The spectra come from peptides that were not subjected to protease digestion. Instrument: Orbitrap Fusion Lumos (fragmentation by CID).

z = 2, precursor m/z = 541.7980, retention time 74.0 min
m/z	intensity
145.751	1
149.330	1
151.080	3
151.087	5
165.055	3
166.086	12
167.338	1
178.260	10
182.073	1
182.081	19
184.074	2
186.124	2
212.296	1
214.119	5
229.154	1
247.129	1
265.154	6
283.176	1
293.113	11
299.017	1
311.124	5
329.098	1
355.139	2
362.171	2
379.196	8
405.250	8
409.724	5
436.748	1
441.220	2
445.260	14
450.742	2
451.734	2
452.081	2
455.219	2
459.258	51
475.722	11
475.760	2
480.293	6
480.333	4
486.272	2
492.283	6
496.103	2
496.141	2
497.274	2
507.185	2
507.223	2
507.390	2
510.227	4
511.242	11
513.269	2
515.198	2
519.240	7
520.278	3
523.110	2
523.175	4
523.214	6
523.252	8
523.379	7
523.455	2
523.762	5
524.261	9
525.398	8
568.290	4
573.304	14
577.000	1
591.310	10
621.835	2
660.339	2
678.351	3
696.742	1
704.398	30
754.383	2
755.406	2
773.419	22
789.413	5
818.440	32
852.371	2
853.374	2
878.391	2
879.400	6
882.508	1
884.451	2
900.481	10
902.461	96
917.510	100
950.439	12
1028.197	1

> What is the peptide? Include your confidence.
KYLDALNVF
Estimated confidence: almost certain

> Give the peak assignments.
166.086 (y1); 186.124 (int(NV-CO)); 214.119 (int(NV)); 265.154 (y2); 362.171 (y3-NH3); 379.196 (y3); 405.250 (b3); 409.724 (b7^2); 450.742 (b8-NH3^2); 459.258 (b8^2); 492.283 (y4); 520.278 (b4); 573.304 (b5-H2O); 591.310 (b5); 660.339 (y6-H2O); 678.351 (y6); 704.398 (b6); 773.419 (y7-H2O); 818.440 (b7); 900.481 (b8-NH3); 917.510 (b8)

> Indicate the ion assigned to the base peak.
Ion b8 is the peak at m/z 917.510: the first 8 residues (KYLDALNV), charge 1+.

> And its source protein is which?
Granule associated Rac and RHOG effector protein 1 (GARRE1, O15063), residues 82 to 90.

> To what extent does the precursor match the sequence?
+0.6 ppm, based on a calculated m/z of 541.7977.

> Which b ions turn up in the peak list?
b3, b4, b5, b6, b7 and b8.